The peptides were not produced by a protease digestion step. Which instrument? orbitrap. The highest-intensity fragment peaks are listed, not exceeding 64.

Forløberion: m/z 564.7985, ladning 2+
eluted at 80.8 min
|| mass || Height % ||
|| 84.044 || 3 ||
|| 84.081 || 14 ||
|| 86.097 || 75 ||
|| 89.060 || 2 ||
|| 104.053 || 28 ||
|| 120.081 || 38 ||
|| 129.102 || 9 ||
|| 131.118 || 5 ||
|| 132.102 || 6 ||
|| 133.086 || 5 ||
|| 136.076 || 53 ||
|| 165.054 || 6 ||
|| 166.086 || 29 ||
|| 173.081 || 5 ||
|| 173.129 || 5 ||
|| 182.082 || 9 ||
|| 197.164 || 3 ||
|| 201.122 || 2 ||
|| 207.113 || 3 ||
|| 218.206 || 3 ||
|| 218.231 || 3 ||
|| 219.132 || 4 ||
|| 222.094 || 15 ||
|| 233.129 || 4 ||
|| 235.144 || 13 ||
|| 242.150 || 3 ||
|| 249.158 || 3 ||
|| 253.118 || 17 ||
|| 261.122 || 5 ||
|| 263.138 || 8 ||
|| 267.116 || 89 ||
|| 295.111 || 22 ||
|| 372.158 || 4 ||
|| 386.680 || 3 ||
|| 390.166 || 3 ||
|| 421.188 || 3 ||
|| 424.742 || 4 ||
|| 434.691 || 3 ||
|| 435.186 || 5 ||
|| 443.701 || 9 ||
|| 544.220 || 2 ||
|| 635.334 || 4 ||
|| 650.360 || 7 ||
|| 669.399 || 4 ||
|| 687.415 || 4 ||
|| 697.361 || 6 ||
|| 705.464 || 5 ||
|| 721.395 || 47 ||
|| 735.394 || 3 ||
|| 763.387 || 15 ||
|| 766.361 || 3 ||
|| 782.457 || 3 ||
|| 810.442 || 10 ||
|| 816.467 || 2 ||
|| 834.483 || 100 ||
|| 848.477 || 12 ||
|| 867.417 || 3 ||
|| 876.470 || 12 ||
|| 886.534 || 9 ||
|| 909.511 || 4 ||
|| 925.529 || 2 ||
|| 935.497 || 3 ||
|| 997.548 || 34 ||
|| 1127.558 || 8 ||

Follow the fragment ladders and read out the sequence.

Neutral precursor mass: 1127.582 Da, from m/z 564.7985 at charge 2+.

y series read C-terminus first; origin at water plus a proton (19.018):
y1 166.086: +147.068 = F
y2 253.118: +87.032 = S
y 650.360: +397.242 = a stretch of undetermined residues
y 721.395: +71.035 = A
y 834.483: +113.088 = L/I
y 997.548: +163.065 = Y
How far from the last y ion to MH+? 131.04 = M

In the b series, reading runs from the N-terminus and begins at a proton (1.007):
b2 295.111: +294.104 = perhaps F + M(+15.99), or M + Y (order unknown)
b 635.334: +340.223 = a stretch of undetermined residues
b 763.387: +128.053 = Q
b 876.470: +113.083 = L/I
Gap between the last b ion and the whole peptide (MH+, less water): 234.11 = perhaps A + Y, or F + S, or H + P (order unknown)

Given the precursor mass, the b ion at 635.334 and the y ion at 650.360 break bonds that are 156.10 apart: R

The match is the peptide MYIARQLSF. Its calculated mass is 1127.580 Da. The masses do not tell L from I, so that choice is not read from the ladders.

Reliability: confident, 99%
Assigned peaks: 84.044 [imm(Q-NH3)] | 86.097 [imm(L/I)] | 104.053 [imm(M)] | 120.081 [imm(F)] | 136.076 [imm(Y)] | 166.086 [y_1] | 173.129 [internal-LS-CO] | 201.122 [internal-LS] | 242.150 [internal-QL] | 253.118 [y_2] | 267.116 [a_2] | 295.111 [b_2] | 635.334 [b_5] | 650.360 [y_5] | 721.395 [y_6] | 735.394 [a_6] | 763.387 [b_6] | 816.467 [y_7-H2O] | 834.483 [y_7] | 848.477 [a_7] | 876.470 [b_7] | 997.548 [y_8]